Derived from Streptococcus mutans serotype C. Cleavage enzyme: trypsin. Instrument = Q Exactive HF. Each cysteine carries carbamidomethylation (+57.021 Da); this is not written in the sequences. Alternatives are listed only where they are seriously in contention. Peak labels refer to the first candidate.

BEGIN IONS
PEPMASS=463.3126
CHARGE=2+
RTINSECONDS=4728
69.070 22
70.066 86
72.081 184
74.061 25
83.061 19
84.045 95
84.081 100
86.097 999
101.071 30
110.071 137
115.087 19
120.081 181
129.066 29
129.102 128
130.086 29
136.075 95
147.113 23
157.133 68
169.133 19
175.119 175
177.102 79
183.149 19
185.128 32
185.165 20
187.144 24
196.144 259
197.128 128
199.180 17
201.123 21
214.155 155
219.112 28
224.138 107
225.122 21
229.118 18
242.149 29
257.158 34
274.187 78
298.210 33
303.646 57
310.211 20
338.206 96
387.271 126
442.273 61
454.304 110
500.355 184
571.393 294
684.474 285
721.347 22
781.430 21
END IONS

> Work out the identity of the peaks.
72.08 → imm. V
84.05 → imm. Q-NH3
86.10 → imm. L/I
101.07 → a1
157.13 → internal LA-CO
175.12 → y1
185.13 → internal LA
214.16 → a2
224.14 → b2-H2O
225.12 → b2-NH3
242.15 → b2
257.16 → y2-NH3
274.19 → y2
298.21 → internal LLA
338.21 → b3-NH3
387.27 → y3
454.30 → parent-H2O^2
500.36 → y4
571.39 → y5
684.47 → y6

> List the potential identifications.
1. QLLALLVR 0.99

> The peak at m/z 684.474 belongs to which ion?
m/z 684.474 = y6; the last 6 residues (LALLVR), charge 1+.